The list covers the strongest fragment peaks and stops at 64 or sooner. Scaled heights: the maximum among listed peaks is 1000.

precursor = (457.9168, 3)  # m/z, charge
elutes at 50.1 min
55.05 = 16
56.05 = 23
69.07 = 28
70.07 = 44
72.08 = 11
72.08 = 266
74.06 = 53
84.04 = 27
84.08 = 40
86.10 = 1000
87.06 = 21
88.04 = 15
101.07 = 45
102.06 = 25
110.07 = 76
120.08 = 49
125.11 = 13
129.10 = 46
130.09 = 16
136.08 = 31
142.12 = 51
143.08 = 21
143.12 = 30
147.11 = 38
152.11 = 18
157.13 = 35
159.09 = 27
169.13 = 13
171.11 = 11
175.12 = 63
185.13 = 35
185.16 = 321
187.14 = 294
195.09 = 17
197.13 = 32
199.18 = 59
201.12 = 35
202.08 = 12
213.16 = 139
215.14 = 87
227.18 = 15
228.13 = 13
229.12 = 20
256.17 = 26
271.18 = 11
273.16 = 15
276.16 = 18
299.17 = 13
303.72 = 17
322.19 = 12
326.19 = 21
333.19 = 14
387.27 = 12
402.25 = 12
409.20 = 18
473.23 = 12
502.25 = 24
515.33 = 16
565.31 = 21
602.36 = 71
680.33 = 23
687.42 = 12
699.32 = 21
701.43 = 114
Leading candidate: LTIVAGHDYLNR (high)
PTMs: none | Theoretical neutral mass: 1370.7306 Da | Precursor error: -1.5 ppm | Explained intensity: 68% | Backbone bonds with an ion: 7 of 11 | Observed mass: 1370.729 Da | Order taken from the database: L1-T2, I3-V4, A5-G6, L10-N11
Peak assignments: 72.08 is immonium V | 74.06 is immonium T | 86.10 is immonium L/I | 87.06 is immonium N | 88.04 is immonium D | 110.07 is immonium H | 136.08 is immonium Y | 143.12 is int. VA-CO | 171.11 is int. VA | 175.12 is y_1 | 185.16 is int. IV-CO | 187.14 is a_2 | 195.09 is int. GH | 197.13 is b_2-H2O | 213.16 is int. IV | 215.14 is b_2 | 228.13 is int. LN | 402.25 is y_3 | 409.20 is y_6²⁺ | 473.23 is y_8²⁺ | 565.31 is y_4 | 680.33 is y_5

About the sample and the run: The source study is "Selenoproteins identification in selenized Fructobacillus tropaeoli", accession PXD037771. The sample was taken from Fructobacillus tropaeoli. Sample details: strain: CRL 2034; material: cell-free extract; medium: MRSf; time: 24 h growth; extract: size-exclusion chromatography selenium peak fraction, trypsin digest. Enzymatic digestion was performed using trypsin. Which instrument and fragmentation? Q Exactive HF and HCD.